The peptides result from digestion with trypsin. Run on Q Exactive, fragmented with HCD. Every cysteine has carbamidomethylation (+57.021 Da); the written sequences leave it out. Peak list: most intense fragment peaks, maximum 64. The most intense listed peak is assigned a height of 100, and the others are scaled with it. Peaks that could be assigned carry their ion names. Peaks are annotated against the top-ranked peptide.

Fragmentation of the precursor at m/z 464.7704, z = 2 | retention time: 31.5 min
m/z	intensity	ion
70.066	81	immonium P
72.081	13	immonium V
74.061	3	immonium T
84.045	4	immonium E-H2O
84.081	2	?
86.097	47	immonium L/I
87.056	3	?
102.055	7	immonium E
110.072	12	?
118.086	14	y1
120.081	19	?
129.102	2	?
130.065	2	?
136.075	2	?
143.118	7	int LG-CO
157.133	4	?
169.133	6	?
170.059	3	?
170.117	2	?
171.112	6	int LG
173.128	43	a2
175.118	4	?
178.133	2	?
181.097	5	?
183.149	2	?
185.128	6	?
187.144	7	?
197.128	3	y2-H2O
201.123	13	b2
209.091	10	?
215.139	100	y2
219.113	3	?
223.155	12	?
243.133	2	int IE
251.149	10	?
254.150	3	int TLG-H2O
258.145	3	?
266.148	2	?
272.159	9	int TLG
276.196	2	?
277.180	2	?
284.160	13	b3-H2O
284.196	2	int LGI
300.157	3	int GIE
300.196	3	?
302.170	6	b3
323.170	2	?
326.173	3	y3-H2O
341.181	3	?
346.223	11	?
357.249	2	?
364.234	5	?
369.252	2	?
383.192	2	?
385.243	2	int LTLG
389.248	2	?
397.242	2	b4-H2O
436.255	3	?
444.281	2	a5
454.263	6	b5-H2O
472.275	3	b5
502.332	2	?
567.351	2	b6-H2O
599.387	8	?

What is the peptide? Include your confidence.
* SLTLGIEPV - 0.98

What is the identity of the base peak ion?
The signal at m/z 215.139 corresponds to y2, namely the last 2 residues (PV), charge 1+.

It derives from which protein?
Vasorin (VASN, Q6EMK4), residues 463 to 471.

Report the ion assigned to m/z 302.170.
The peak at m/z 302.170 is the ion b3, which here means the first 3 residues (SLT), charge 1+.

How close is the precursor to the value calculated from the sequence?
From the calculated m/z, 464.7711, an error of -1.6 ppm follows.